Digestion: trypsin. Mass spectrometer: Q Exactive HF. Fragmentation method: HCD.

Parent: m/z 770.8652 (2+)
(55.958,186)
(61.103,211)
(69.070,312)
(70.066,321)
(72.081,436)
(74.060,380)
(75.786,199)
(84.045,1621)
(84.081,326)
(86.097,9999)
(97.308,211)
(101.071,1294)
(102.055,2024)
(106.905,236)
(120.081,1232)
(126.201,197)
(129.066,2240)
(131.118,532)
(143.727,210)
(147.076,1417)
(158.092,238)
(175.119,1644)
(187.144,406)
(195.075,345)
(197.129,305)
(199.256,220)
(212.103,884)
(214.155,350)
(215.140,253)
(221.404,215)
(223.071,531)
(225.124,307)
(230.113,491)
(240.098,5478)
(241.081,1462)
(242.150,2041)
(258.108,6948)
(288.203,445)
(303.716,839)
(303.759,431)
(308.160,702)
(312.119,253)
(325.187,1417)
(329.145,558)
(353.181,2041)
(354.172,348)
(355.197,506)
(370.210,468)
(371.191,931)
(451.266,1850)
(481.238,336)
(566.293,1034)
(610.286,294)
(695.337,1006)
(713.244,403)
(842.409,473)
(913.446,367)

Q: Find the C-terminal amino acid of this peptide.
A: The residue is arginine (R).

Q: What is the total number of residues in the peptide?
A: 12 amino acid residues.

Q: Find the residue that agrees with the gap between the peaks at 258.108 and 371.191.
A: The peaks are 113.083 apart, matching leucine or isoleucine (L/I) with residue mass 113.084.

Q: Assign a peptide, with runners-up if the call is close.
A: EQIQEAFEDYLR
Estimated probability: 0.99

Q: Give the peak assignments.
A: 175.119: y1, 288.203: y2, 451.266: y3, 566.293: y4, 695.337: y5, 842.409: y6, 913.446: y7, 258.108: b2, 371.191: b3, 158.092: y1-NH3, 240.098: b2-H2O, 241.081: b2-NH3, 353.181: b3-H2O, 481.238: b4-H2O, 610.286: b5-H2O, 102.055: a1, 230.113: a2, 214.155: internal-QI-CO, 242.150: internal-QI, 329.145: internal-QEA, 370.210: internal-QIQ, 84.045: Imm-E-H2O, 86.097: Imm-L/I, 101.071: Imm-Q, 120.081: Imm-F

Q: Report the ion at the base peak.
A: At m/z 86.097: Imm-L/I, corresponding to the immonium ion of leucine or isoleucine.

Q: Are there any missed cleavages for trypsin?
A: It has none.